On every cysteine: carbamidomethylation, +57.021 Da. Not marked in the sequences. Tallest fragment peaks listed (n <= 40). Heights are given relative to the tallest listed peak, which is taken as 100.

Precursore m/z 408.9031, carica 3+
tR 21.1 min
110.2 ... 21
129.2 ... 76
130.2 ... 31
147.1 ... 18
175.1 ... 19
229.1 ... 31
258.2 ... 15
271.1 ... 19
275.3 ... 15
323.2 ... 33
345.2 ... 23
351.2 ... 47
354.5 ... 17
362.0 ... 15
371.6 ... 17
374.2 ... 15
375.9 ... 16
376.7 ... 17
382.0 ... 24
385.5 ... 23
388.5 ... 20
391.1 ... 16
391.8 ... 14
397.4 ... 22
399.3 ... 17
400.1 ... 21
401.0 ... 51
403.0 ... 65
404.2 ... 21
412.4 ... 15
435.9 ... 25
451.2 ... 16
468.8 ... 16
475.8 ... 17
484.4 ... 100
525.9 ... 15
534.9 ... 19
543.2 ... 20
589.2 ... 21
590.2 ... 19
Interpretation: AEGPGGAGARLLR
Confidence in the match: 35%
Precursor neutral mass: 1223.687 Da
Ion assignments:
175.1: y1+
258.2: b3+
323.2: y10+++
403.0: parent-H2O+++
435.9: y9++
484.4: y10++
525.9: b12++

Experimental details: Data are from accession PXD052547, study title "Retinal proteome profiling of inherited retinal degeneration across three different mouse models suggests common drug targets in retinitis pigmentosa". Origin (species): Mus musculus. The study profiles the retinal proteome of three inherited retinal degeneration mouse models (rd10, RhoP23H/WT and Rpe65 knockout) against age- and sex-matched wild-type mice to find shared disease pathways and drug targets in retinitis pigmentosa. Cohorts were raised at two institutions and measured in three facilities with data-dependent or data-independent acquisition. The runs here are P23H heterozygous retinas from one data-dependent acquisition cohort. The sample: material: retina; genotype: RhoP23H/WT heterozygous; health: retinitis pigmentosa model (autosomal dominant). Digestion protease: trypsin. Mass spectrometer Orbitrap Fusion Lumos, fragmentation HCD. Low-resolution MS/MS; allow 0.5 m/z on fragment masses.